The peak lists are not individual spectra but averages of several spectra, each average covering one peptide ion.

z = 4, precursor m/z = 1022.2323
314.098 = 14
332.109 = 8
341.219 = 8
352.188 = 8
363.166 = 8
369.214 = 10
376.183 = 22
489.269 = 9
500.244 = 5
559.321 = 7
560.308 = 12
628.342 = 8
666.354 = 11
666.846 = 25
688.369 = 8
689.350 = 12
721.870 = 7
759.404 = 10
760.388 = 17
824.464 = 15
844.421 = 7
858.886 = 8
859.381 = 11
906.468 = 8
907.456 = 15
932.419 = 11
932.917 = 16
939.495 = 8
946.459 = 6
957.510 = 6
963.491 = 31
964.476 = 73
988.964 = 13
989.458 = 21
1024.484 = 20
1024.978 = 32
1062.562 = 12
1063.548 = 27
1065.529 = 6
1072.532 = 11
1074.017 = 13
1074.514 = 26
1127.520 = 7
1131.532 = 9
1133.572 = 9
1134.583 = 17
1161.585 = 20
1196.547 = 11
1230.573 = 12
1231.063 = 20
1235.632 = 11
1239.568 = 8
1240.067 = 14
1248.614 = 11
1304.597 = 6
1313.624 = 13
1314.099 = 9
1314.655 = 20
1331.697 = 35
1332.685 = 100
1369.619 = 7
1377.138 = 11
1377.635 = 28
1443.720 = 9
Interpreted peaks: {"y13": 1332.685, "y9": 964.476, "b18^2": 1024.978, "b24^2": 1377.635, "y10": 1063.548, "b19^2": 1074.514, "y13^2": 666.846, "y3": 376.183, "b17^2": 989.458, "b22-18^2": 1231.063, "y7": 760.388, "y11": 1134.583, "b16^2": 932.917, "y8": 907.456, "b8": 824.464, "internal DES-18": 314.098, "b22^2": 1240.067, "y6": 689.350, "y5": 560.308, "b21^2": 1196.547, "b15^2": 859.381, "y12": 1235.632, "internal PTAV": 369.214, "y4": 489.269, "y14-17": 1443.720, "b9": 939.495, "internal DES": 332.109, "internal SFQ": 363.166, "b6": 628.342, "y14-18^2": 721.870, "b23-18^2": 1304.597, "y9-18": 946.459, "b5": 500.244}
Suggested sequence: AADNKKPVN[Deamidated]SWTC[Carbamidomethyl]EDFLAVDESFQPTAVGFAEALNN[Deamidated]K
Confidence: tentative, 55%
Lower-ranked matches: AADNKKPVN[Deamidated]SWTC[Carbamidomethyl]EDFLAVDESFQPTAVGFAEALN[Deamidated]NK [tentative, 45%]
The doubt is over which residue is modified.
From protein: Acid stress chaperone HdeA (hdeA, P0AES9); Taxon: Escherichia coli

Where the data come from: The sample derives from Escherichia coli. Fragmentation was done with HCD.